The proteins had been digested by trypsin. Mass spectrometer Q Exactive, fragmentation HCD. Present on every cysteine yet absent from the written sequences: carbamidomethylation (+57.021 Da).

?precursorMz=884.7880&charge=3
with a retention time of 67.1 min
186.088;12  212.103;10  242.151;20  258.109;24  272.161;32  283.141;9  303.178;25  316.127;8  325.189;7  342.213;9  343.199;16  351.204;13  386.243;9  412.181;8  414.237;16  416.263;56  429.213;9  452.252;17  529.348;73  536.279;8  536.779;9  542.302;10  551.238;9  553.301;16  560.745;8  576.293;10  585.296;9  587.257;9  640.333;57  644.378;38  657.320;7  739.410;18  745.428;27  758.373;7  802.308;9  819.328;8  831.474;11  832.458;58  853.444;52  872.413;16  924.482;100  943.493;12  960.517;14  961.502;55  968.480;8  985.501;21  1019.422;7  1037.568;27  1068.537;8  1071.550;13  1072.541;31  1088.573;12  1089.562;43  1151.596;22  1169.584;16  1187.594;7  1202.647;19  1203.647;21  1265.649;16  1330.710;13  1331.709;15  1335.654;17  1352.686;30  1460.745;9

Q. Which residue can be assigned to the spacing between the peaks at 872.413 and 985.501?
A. gap=113.088; residue=leucine or isoleucine (L/I); residue mass=113.084

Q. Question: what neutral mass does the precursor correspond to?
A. 2651.342 Da, which is the difference m/z − 1.00728 multiplied by 3.

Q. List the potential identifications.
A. TGLAAQDTNLTTISNNLANVSTTGFK - 99%

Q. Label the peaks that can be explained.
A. y3 (351.204) | y4 (452.252) | y5 (553.301) | y6 (640.333) | y8 (853.444) | y9 (924.482) | y10 (1037.568) | y12 (1265.649) | y13 (1352.686) | b3 (272.161) | b4 (343.199) | b5 (414.237) | b7 (657.320) | b8 (758.373) | b9 (872.413) | b10 (985.501) | b12 (1187.594) | y5-NH3 (536.279) | y13-NH3 (1335.654) | b4-H2O (325.189) | b10-NH3 (968.480) | b11-H2O (1068.537) | b12-H2O (1169.584) | a5 (386.243) | internal AN (186.088) | internal GLA (242.151) | internal SNN (316.127) | internal ISNN (429.213)

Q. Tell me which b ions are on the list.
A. b3, b4, b5, b7, b8, b9, b10 and b12.

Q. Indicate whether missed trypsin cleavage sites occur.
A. None present.

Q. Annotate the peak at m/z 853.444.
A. Assignment for m/z 853.444: y8, i.e. the last 8 residues (NVSTTGFK), charge 1+.

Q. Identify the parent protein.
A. Flagellar basal-body rod protein FlgG (flgG, Q884Z6, Pseudomonas syringae), residues 10 to 35.